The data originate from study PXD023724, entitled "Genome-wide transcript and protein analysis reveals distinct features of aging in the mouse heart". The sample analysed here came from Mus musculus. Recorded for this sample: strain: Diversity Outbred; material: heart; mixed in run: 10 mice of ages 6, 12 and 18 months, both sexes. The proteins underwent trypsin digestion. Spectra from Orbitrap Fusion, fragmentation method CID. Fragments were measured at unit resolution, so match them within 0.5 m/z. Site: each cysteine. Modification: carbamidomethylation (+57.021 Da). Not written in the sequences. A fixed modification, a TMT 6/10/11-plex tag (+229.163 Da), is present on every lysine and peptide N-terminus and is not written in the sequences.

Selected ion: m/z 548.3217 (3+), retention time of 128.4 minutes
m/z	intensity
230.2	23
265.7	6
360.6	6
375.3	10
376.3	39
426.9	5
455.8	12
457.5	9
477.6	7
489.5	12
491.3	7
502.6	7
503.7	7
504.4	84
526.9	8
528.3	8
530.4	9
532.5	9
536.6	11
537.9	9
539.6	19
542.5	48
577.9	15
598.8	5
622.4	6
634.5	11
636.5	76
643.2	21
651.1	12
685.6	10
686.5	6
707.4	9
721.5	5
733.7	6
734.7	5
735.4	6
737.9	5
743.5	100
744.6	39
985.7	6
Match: LNLGVSGDFIK plus a sodium ion in place of a proton (+21.982 Da), site not determined
Confidence in the match: 0.90
Taxon: Mus musculus
Observed mass: 1641.943 Da
Labelled peaks: 504.4 = b(8)^2; 636.5 = y(3); 376.3 = y(1); 577.9 = b(9)^2; 651.1 = y(10)^2; 489.5 = y(2); 634.5 = b(10)^2; 457.5 = b(2); 528.3 = y(8)-H2O^2; 426.9 = b(7)-H2O^2